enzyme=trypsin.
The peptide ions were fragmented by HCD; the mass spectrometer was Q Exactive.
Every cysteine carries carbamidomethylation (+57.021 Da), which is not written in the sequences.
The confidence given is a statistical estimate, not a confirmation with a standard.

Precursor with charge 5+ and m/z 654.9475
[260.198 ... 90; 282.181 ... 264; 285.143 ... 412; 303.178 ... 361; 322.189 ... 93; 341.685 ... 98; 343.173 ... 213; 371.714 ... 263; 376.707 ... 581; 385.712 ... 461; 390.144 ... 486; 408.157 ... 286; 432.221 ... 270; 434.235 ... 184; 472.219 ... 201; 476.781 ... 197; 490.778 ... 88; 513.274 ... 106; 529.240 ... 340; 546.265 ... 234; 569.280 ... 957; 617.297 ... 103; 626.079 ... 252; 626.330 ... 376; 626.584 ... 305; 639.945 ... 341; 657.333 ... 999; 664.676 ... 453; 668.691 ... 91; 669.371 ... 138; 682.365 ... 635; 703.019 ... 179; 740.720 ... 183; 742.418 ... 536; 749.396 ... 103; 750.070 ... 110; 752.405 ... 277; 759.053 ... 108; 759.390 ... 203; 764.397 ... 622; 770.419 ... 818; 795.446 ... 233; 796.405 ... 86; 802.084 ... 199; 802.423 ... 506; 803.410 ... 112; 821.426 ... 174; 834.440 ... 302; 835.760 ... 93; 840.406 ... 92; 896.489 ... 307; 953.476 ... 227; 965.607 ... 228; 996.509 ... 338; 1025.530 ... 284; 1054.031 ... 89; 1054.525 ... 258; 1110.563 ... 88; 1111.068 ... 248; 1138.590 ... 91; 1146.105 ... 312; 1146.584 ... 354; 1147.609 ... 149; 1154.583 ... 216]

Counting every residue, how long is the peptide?
29 residues long.

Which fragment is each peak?
303.178 y2, 432.221 y3, 569.280 y4, 285.143 y4^2+, 682.365 y5, 341.685 y5^2+, 795.446 y6, 896.489 y7, 1025.530 y8, 513.274 y8^2+, 1154.583 y9, 996.509 y17^2+, 664.676 y17^3+, 1054.031 y18^2+, 703.019 y18^3+, 1110.563 y19^2+, 740.720 y19^3+, 1146.105 y20^2+, 764.397 y20^3+, 802.084 y21^3+, 834.440 y22^3+, 343.173 b3, 472.219 b4, 529.240 b5, 657.333 b6, 770.419 b7, 385.712 b7^2+, 434.235 b8^2+, 490.778 b9^2+, 668.691 b19^3+, 749.396 b21^3+, 752.405 b7-H2O, 376.707 b7-H2O^2+, 742.418 a7, 282.181 internal PLA, 802.423 y21^3+ iso1

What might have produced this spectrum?
1. RADEGKLPLALDSRPPSEALEETLLHEQR (high)

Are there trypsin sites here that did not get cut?
2 missed, following R1 and K6.

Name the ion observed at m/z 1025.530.
The peak at m/z 1025.530 is the ion y8, which here means the last 8 residues (ETLLHEQR), charge 1+.

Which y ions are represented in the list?
y2, y3, y4, y5, y6, y7, y8, y9, y17, y18, y19, y20, y21 and y22.

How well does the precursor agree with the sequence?
That is an error of +0.2 ppm, since the calculated m/z is 654.9474.